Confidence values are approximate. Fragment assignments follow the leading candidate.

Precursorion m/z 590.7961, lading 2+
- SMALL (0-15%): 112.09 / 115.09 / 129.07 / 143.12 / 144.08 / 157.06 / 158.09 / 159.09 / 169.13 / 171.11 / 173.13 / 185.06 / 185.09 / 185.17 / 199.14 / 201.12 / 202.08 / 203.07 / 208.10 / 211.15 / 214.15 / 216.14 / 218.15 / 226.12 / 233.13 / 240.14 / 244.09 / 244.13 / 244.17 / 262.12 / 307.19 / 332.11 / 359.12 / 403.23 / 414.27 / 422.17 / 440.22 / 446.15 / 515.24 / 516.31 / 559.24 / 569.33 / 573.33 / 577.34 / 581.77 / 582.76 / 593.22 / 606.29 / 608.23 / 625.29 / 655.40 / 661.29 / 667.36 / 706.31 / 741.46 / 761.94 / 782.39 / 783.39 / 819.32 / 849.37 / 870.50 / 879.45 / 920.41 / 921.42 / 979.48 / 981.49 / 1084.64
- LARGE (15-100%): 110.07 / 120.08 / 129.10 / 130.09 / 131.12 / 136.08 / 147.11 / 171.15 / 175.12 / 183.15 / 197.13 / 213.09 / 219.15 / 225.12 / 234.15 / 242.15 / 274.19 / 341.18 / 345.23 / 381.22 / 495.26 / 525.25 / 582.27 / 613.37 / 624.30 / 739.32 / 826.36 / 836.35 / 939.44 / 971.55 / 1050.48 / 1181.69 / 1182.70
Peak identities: y1 (147.11), y2 (234.15), y3 (381.22), y4 (495.26), y5 (624.30), y6 (739.32), y7 (826.36), y8 (939.44), b2 (242.15), y1-H2O (129.10), y1-NH3 (130.09), y2-H2O (216.14), y5-H2O (606.29), y9-NH3 (1050.48), y9-H2O²⁺ (525.25), b2-NH3 (225.12), a2 (214.15), int(SDE) (332.11), int(DEN) (359.12), int(SDEN) (446.15), immonium F (120.08)
Candidate peptides:
1. LQLSDENFSK, very strong, 99%
Elemental formula: C51H81N13O19
Monoisotopic mass: 1179.5772 Da
Mass error: +0.4 ppm
Intensity explained: 40%
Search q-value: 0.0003
Observed mass: 1179.578 Da
Order not shown by the fragments: L1-Q2

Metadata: The protein sample was treated with trypsin for digestion. The method of fragmentation was HCD.